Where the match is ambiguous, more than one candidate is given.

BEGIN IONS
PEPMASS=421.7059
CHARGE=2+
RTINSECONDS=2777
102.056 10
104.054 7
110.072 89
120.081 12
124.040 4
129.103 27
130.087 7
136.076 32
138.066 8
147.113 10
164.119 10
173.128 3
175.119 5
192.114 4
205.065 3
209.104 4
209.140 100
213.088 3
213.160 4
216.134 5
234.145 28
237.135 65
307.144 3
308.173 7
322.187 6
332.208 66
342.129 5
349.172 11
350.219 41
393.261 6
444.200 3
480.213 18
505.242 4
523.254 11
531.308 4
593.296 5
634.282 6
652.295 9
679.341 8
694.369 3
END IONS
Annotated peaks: 129.103 is y(1)-H2O | 130.087 is y(1)-NH3 | 136.076 is imm Y | 147.113 is y(1) | 679.341 is y(6)
Ranking:
1. YGDAW(kyn)VK, probability 35%
Precursor neutral mass: 841.397 Da

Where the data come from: The sample comes from Homo sapiens. Sample details: run type: pooled QC; method: Q Exactive HF-X, label-free data-dependent acquisition, unfractionated. The peptides come from proteins digested with trypsin. Which fragmentation method? HCD.